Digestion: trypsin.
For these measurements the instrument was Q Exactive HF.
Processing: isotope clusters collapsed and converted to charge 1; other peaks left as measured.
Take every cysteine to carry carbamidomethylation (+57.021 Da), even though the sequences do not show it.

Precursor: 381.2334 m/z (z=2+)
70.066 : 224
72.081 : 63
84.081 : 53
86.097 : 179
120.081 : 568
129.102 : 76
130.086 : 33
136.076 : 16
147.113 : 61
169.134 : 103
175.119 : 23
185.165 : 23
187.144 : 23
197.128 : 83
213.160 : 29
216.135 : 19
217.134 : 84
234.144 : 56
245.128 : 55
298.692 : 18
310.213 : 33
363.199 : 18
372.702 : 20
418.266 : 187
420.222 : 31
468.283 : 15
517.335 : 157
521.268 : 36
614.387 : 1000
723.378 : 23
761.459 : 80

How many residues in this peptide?
Residue count: 7.

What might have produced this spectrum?
FPVLASK (strong)

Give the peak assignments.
{"70.066": "imm P", "72.081": "imm V", "84.081": "imm K-NH3", "86.097": "imm L/I", "120.081": "imm F", "129.102": "y1-H2O", "130.086": "y1-NH3", "147.113": "y1", "169.134": "internal PV-CO", "185.165": "internal VL-CO", "197.128": "internal PV", "213.160": "internal VL", "216.135": "y2-H2O", "217.134": "a2", "234.144": "y2", "245.128": "b2", "298.692": "y6-H2O 2+", "310.213": "internal PVL", "418.266": "y4", "468.283": "internal PVLAS", "517.335": "y5", "614.387": "y6", "761.459": "parent"}

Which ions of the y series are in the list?
y1, y2, y4, y5 and y6.

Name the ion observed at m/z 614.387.
The signal at m/z 614.387 is annotated y6: the last 6 residues (PVLASK), charge 1+.

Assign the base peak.
Peak at m/z 614.387, assigned y6: the last 6 residues (PVLASK), charge 1+.